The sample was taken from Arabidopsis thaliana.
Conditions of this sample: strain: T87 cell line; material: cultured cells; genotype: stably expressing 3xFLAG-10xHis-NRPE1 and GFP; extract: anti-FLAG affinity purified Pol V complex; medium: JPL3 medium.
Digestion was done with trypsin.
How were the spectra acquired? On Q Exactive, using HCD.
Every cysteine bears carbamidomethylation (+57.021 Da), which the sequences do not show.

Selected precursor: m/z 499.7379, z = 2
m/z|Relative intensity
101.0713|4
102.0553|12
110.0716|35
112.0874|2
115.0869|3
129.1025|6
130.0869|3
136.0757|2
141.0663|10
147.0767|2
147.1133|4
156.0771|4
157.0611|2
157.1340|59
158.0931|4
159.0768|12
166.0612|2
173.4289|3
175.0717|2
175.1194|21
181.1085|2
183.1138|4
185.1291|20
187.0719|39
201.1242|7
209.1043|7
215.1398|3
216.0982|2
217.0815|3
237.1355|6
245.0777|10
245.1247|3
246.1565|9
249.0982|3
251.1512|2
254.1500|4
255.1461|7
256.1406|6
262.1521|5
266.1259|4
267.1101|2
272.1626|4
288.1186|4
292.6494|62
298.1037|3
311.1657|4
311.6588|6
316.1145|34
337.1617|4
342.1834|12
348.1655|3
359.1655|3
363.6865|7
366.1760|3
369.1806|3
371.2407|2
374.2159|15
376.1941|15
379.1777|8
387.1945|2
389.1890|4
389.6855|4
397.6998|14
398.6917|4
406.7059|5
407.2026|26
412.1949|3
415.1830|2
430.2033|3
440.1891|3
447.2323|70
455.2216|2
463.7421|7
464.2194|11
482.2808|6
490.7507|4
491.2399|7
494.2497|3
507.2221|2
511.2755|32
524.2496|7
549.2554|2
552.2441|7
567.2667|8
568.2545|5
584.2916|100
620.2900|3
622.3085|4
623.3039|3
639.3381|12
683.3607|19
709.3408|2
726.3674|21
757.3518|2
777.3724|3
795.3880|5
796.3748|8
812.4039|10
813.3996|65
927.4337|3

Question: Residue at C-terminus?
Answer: It is arginine (R).

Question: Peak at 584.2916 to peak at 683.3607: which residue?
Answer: Gap: 99.0691 | Match: valine (V) | Residue mass: 99.0684

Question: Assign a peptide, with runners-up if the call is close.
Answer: ADEVHANSR
Confidence: 99%
Other candidates: nothing close

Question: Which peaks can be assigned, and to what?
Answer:
  102.0553 Imm-E
  110.0716 Imm-H
  112.0874 Imm-R-NH3
  158.0931 y1-NH3
  159.0768 a2
  175.1194 y1
  181.1085 int HA-CO
  187.0719 b2
  209.1043 int HA
  217.0815 int DE-CO
  237.1355 int VH
  245.0777 int DE
  245.1247 y2-NH3
  262.1521 y2
  288.1186 a3
  292.6494 y5++
  298.1037 b3-H2O
  316.1145 b3
  342.1834 y6++
  348.1655 int EVH-H2O
  359.1655 y3-NH3
  366.1760 int EVH
  376.1941 y3
  397.6998 y7-H2O++
  406.7059 y7++
  415.1830 b4
  430.2033 y4-NH3
  447.2323 y4
  464.2194 y8++
  524.2496 a5
  552.2441 b5
  567.2667 y5-NH3
  584.2916 y5
  683.3607 y6
  812.4039 y7
  927.4337 y8

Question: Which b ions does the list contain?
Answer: b2, b3, b4 and b5.